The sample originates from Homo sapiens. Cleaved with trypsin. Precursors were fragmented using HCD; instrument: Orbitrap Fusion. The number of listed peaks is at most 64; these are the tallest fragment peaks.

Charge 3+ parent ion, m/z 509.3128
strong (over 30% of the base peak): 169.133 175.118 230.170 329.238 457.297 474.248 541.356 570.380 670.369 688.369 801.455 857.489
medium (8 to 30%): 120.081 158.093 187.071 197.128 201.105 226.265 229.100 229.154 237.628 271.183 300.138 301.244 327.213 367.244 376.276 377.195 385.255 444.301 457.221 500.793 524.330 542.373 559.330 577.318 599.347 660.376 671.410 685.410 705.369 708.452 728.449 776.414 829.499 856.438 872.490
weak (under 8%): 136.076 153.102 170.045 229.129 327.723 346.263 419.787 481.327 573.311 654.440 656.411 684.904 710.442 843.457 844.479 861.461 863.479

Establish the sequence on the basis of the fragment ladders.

Precursor (3+) at m/z 509.3128: neutral mass 1524.917 Da.

From a start of water plus a proton (19.018), the y ions read from the C-terminal end:
y1 175.118: +156.100 = R
y3 444.301: +269.183 = possibly L/I + R
y4 541.356: +97.055 = P
y5 654.440: +113.084 = L/I
Interval from the last y ion to the full peptide (MH+): 871.48 = a stretch that the mass alone does not identify

Start at 1.007 (a proton) and follow the b series from the N-terminus:
b1 329.238: +328.231 = V with the terminal +229.16
b3 559.330: +230.092 = possibly E + T, or M + V
b4 688.369: +129.039 = E
b5 801.455: +113.086 = L/I
b6 872.490: +71.035 = A

Combined: (+229.16)-V{230.092}ELALP{269.183}R. These steps give only the mass of each gap. L stands for leucine or isoleucine, which have the same mass.

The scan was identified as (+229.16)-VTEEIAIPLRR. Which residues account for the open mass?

TE weighs 230.090, for the gap of 230.092.
LR weighs 269.185, for the gap of 269.183.
Total: 1524.919 Da calculated, 1524.917 Da from the precursor.

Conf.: secure, 99%
Annotated peaks: 175.118: y1 | 444.301: y3 | 541.356: y4 | 271.183: y4++ | 654.440: y5 | 327.723: y5++ | 419.787: y7++ | 599.347: y10++ | 329.238: b1 | 559.330: b3 | 688.369: b4 | 801.455: b5 | 872.490: b6 | 158.093: y1-NH3 | 524.330: y4-NH3 | 708.452: y6-NH3 | 301.244: a1 | 660.376: a4 | 367.244: int PLR | 230.170: whole tag